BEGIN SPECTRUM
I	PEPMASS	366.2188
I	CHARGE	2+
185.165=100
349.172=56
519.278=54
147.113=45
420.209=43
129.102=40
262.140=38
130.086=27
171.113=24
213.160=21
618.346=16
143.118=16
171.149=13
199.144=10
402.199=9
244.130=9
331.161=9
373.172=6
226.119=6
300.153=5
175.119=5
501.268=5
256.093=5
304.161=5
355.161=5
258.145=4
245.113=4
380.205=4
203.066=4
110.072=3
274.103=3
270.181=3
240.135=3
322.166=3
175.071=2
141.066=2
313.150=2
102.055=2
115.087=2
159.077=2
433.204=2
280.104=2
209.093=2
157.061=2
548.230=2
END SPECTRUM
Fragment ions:
147.113	y1 +K
262.140	y2 +D
349.172	y3 +S
420.209	y4 +A
519.278	y5 +V
618.346	y6 +V
213.160	b2 +IV
129.102	y1-H2O
130.086	y1-NH3
244.130	y2-H2O
245.113	y2-NH3
331.161	y3-H2O
402.199	y4-H2O
501.268	y5-H2O
185.165	a2
141.066	internal AS-H2O
143.118	internal VA-CO
159.077	internal AS
171.113	internal VA
171.149	internal VV-CO
175.071	internal SD-CO
199.144	internal VV
203.066	internal SD
240.135	internal VAS-H2O
256.093	internal ASD-H2O
258.145	internal VAS
270.181	internal VVA
274.103	internal ASD
373.172	internal VASD
Interpretation: IVVASDK
Est. probability: 99%
PTMs: none
Molecular formula: C32H58N8O11
Theoretical neutral mass: 730.4225 Da
Precursor error: +0.7 ppm
Matched intensity: 92%
Cleavages seen: 6 of 6
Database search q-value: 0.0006
Measured neutral mass: 730.423 Da

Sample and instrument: Organism: Rattus norvegicus. The sample: method: nanoLC-MS/MS, data-dependent acquisition, label-free. The protease used was trypsin.